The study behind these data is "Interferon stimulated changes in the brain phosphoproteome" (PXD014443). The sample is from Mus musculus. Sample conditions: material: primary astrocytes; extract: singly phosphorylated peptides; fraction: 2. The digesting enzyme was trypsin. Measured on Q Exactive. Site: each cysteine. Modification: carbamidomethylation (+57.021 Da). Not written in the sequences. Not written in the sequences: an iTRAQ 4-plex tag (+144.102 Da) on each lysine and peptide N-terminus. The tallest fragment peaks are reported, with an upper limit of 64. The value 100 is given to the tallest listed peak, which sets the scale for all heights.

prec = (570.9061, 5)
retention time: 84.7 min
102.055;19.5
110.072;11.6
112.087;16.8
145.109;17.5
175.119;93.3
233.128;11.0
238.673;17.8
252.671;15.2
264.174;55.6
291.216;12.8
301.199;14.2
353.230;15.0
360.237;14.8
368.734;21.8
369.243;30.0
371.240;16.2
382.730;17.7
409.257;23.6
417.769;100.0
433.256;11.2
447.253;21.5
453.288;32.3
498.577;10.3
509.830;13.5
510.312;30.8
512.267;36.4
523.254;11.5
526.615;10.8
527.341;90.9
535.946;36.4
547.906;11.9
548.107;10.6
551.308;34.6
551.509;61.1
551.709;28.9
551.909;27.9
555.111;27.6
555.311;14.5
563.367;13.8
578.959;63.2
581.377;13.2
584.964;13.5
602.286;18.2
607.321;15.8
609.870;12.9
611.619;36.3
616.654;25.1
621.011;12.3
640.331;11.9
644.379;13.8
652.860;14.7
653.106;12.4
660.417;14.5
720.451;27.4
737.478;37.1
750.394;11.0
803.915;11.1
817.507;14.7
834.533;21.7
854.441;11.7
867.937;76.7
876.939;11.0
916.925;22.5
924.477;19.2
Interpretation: SKPYESSQRNS[+79.9663]AEIAPPLPVRR (0.70); or SKPYES[+79.9663]SQRNSAEIAPPLPVRR (0.20); or SKPYESS[+79.9663]QRNSAEIAPPLPVRR (0.10)
These differ only in where the modification sits.
Protein's organism: Mus musculus | Precursor neutral mass: 2849.494 Da
Fragment assignments for the first candidate:
y(1)	175.119
y(4)	527.341
y(4)^2	264.174
y(6)	737.478
y(6)^2	369.243
y(7)	834.533
y(7)^2	417.769
y(8)^2	453.288
y(9)^2	509.830
y(11)^2	609.870
y(13)^2	750.394
b(2)^2	252.671
b(3)^2	301.199
b(4)^2	382.730
b(5)^2	447.253
b(13)^2	916.925
b(13)^3	611.619
y(4)-NH3	510.312
y(6)-NH3	720.451
y(7)-NH3	817.507
y(7)-NH3^2	409.257
y(12)-H3PO4^2	644.379
b(13)-H3PO4^2	867.937
b(14)-H3PO4^2	924.477
p-H3PO4^5	551.308
internal PVR	353.230
internal PLPVR	563.367
internal PPLPVR	660.417
immonium E	102.055
immonium R-NH3	112.087
tag ion	145.109
p-H3PO4^5+i	551.509
p-H3PO4^5+2i	551.709
p-H3PO4^5+3i	551.909